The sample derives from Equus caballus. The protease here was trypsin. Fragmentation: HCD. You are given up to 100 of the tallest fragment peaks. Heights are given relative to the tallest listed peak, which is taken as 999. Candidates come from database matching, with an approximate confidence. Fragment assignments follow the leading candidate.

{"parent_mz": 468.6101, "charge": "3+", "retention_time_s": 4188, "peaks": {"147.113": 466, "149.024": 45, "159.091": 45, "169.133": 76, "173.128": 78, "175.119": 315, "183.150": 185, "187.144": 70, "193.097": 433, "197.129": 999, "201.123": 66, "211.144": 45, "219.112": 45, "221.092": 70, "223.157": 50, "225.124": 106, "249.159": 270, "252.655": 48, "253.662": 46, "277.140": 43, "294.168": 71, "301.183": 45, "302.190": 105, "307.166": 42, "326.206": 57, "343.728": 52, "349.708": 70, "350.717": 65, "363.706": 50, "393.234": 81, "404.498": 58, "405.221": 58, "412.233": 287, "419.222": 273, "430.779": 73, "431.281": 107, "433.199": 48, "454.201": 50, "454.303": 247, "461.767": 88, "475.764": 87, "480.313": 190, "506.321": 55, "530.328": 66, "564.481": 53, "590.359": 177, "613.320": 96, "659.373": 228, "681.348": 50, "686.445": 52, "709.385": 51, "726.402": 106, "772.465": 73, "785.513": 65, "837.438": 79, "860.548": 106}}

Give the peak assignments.
147.11 = y1, 183.15 = internal LP-CO, 193.10 = internal GY-CO, 197.13 = a2, 211.14 = internal LP, 221.09 = internal GY, 225.12 = b2, 294.17 = internal HR, 393.23 = internal VHR, 419.22 = b7^2, 430.78 = y7^2, 454.30 = y4, 475.76 = b8^2, 480.31 = y8^2, 506.32 = internal VHRL, 590.36 = y10^2, 837.44 = b7, 860.55 = y7

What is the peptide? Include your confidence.
#1 (pyro)-QIGYVHRLPPLK | very high

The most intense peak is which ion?
mz=197.129; ion=a2; description=the first 2 residues (QI), charge 1+, minus CO

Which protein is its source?
Histidine-rich glycoprotein (hrg, A0A915VF08), residues 438 to 449.

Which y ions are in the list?
y1, y4, y7, y8 and y10.